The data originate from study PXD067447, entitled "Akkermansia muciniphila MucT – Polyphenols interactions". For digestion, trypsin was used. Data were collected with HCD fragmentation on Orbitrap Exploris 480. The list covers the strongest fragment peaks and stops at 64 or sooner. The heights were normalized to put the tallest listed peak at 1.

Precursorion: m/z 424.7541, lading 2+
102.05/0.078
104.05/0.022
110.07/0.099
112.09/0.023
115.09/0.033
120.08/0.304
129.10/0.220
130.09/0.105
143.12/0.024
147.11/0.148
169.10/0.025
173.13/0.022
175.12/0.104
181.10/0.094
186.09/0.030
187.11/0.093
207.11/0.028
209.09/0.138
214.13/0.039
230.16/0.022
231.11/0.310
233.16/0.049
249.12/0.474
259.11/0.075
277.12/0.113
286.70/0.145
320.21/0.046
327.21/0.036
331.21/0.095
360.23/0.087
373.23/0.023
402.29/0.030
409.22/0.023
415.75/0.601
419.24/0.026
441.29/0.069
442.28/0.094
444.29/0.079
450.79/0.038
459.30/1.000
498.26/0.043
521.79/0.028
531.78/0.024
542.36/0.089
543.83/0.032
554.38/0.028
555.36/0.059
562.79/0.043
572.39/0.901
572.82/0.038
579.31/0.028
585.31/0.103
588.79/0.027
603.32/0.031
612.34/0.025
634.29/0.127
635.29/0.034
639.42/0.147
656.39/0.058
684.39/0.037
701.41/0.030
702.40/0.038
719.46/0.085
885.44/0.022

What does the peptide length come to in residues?
The peptide has 7 residues.

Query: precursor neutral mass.
847.494 Da [(m/z − 1.00728) × 2].

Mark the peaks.
| m/z | ion |
|---|---|
| 147.11 | y1 |
| 459.30 | y4 |
| 230.16 | y4++ |
| 572.39 | y5 |
| 286.70 | y5++ |
| 719.46 | y6 |
| 360.23 | y6++ |
| 277.12 | b2 |
| 603.32 | b5 |
| 129.10 | y1-H2O |
| 130.09 | y1-NH3 |
| 441.29 | y4-H2O |
| 442.28 | y4-NH3 |
| 555.36 | y5-NH3 |
| 259.11 | b2-H2O |
| 585.31 | b5-H2O |
| 684.39 | b6-H2O |
| 102.05 | a1 |
| 249.12 | a2 |
| 415.75 | p-H2O++ |
| 214.13 | int(GR) |
| 327.21 | int(IGR) |
| 112.09 | R-NH3 immonium |
| 120.08 | F immonium |

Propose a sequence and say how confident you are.
EFIGRVK, secure

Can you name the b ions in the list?
b2 and b5.

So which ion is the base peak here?
m/z 459.30 = y4; the last 4 residues (GRVK), charge 1+.

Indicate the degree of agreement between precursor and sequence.
+2.4 ppm, based on a calculated m/z of 424.7531.

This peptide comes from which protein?
Signal recognition particle protein (ffh, B2UPS9), residues 50 to 56.